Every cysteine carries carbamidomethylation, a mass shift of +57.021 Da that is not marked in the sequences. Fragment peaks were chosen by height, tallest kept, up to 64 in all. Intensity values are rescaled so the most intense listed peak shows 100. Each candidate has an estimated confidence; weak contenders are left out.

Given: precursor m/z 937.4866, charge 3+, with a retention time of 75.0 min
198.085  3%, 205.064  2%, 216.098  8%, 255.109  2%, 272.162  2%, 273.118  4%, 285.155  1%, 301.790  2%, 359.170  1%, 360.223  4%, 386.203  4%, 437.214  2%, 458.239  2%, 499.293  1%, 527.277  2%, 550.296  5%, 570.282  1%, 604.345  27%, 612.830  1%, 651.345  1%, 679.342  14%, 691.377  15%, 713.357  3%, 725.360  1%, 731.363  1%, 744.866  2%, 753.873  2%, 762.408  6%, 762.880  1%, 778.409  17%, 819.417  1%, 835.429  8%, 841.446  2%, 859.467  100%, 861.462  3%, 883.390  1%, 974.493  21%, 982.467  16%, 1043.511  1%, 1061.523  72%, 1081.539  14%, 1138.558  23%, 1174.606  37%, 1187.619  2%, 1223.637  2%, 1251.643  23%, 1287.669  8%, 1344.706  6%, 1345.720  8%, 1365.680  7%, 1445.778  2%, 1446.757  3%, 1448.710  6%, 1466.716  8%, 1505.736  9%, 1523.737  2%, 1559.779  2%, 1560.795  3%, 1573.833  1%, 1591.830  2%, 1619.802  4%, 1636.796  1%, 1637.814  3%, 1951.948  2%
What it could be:
1) VAEHLEVGM(ox)VGINTGLISDPASPFGGVK - 0.99
Modifications: oxidation on M9
Formula: C124H200N32O40S
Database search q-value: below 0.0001
Source protein: Succinate-semialdehyde dehydrogenase (SMACR_00212, A0A8S9A7Z7)
Location: 477-504
Taxon: Sordaria macrospora
Neutral mass: 2809.438 Da
Stretches of unproven order: V1-H4, P23-F24, G25-K28
Interpreted peaks:
| m/z | ion |
|---|---|
| 360.223 | y4 |
| 604.345 | y6 |
| 691.377 | y7 |
| 762.408 | y8 |
| 859.467 | y9 |
| 974.493 | y10 |
| 1061.523 | y11 |
| 1174.606 | y12 |
| 1344.706 | y14 |
| 1445.778 | y15 |
| 1187.619 | y24^2 |
| 437.214 | b4 |
| 550.296 | b5 |
| 679.342 | b6 |
| 778.409 | b7 |
| 835.429 | b8 |
| 982.467 | b9 |
| 1081.539 | b10 |
| 1138.558 | b11 |
| 1251.643 | b12 |
| 1365.680 | b13 |
| 1466.716 | b14 |
| 1523.737 | b15 |
| 1951.948 | b19 |
| 841.446 | y9-H2O |
| 1043.511 | y11-H2O |
| 1448.710 | b14-H2O |
| 725.360 | b14-NH3^2 |
| 1505.736 | b15-H2O |
| 753.873 | b15-NH3^2 |
| 1619.802 | b16-NH3 |
| 272.162 | a3 |
| 651.345 | a6 |
| 1223.637 | a12 |
| 205.064 | int GM(ox) |
| 216.098 | int NT |
| 255.109 | int NTG-H2O |
| 273.118 | int NTG |
| 285.155 | int GIN |
| 359.170 | int PFGG |
| 386.203 | int GINT |
| 458.239 | int PFGGV |
| 1345.720 | y14 iso1 |

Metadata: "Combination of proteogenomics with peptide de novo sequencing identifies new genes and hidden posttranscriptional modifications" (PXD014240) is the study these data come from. The sample was sourced from Sordaria macrospora. Recorded for this sample: strain: R19027 (wild type); genotype: wild type; genome: PRJNA391581; material: mycelium; time: 7 days; medium: BMM liquid medium; method: trypsin digestion, pH 8. Enzyme: trypsin.